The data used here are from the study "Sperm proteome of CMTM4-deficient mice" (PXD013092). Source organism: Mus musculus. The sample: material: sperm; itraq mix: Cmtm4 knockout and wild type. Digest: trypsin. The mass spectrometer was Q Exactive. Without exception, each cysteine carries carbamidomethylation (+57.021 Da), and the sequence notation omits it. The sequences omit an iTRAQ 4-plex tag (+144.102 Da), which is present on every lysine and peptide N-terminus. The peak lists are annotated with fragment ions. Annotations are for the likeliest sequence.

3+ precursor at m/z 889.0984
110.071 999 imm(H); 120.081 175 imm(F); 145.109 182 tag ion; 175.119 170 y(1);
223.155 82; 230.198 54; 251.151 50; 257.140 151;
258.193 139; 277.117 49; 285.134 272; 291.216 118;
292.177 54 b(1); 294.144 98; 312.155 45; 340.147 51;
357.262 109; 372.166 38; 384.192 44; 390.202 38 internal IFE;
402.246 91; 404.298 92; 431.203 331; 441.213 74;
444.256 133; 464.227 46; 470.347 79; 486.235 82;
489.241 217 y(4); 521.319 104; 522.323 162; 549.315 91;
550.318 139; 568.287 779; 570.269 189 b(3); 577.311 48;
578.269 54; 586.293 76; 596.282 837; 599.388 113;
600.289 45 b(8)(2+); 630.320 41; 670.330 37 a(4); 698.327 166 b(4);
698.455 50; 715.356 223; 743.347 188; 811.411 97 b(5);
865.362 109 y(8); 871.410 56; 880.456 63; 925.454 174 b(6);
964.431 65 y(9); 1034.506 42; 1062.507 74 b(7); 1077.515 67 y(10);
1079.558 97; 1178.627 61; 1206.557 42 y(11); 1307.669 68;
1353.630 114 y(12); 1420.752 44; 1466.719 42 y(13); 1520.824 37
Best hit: FYDQLNHHIFELVSSSDANER
Match probability: 99%
Lower-ranked matches: none found
Modifications: only the fixed ones
Chemical formula: C115[13C]3H173N32[15N]O38
Calculated mass: 2664.2690 Da
Mass error: +1.6 ppm
Cleavages seen: 14 of 20
Protein: Serine/threonine-protein kinase mTOR (Mtor, Q9JLN9)
Location: 63-83
Taxon: Mus musculus
Order taken from the database: Y2-D3, S14-D17, A18-E20